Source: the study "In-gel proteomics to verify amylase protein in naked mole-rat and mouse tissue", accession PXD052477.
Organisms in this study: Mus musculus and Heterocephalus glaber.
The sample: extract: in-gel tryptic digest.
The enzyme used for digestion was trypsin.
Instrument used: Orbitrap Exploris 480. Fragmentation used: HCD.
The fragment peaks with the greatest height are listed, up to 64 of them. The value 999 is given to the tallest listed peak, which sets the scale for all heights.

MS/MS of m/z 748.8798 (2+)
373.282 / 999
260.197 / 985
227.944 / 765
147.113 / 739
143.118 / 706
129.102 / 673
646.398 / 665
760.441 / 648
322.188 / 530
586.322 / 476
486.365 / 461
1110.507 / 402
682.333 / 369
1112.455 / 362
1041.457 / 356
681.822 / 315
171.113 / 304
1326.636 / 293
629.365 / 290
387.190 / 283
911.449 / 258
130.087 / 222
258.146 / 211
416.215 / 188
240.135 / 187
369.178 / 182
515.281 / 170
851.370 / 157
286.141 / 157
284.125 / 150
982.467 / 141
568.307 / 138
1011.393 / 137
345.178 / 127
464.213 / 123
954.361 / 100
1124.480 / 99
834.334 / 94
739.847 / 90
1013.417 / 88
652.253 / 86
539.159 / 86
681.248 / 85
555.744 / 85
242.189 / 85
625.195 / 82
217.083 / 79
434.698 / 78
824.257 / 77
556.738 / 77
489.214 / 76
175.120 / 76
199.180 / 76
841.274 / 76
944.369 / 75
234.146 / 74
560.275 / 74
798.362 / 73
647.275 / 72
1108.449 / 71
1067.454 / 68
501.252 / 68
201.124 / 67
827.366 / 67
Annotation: 129.102: y1-H2O, 130.087: y1-NH3, 143.118: a2, 147.113: y1, 171.113: b2, 217.083: int(SE), 240.135: b3-H2O, 242.189: y2-H2O, 258.146: b3, 260.197: y2, 345.178: int(SEK), 369.178: b4-H2O, 373.282: y3, 387.190: b4, 416.215: int(SEKA), 486.365: y4, 501.252: int(NC(+57.02)LL), 515.281: b5, 539.159: int(C(+47.98)NC(+57.02)L), 568.307: b6-H2O, 586.322: b6, 629.365: y5-NH3, 646.398: y5, 760.441: y6, 834.334: b8-NH3, 851.370: b8, 911.449: y7, 982.467: y8, 1011.393: b9, 1124.480: b10, 1326.636: y11
Best hit: AVSEKAC(+47.98)NC(+57.02)LLLK [high, 90%]
Modified residues: trioxidation on C7 and carbamidomethylation on C9 | Calculated mass: 1495.7375 Da | Mass error: +5.1 ppm | Intensity explained: 66% | Cleavages seen: 11 of 12 | Protein: phosphopyruvate hydratase (Eno1, G5C546) | Residues: 331-343 | Measured neutral mass: 1495.745 Da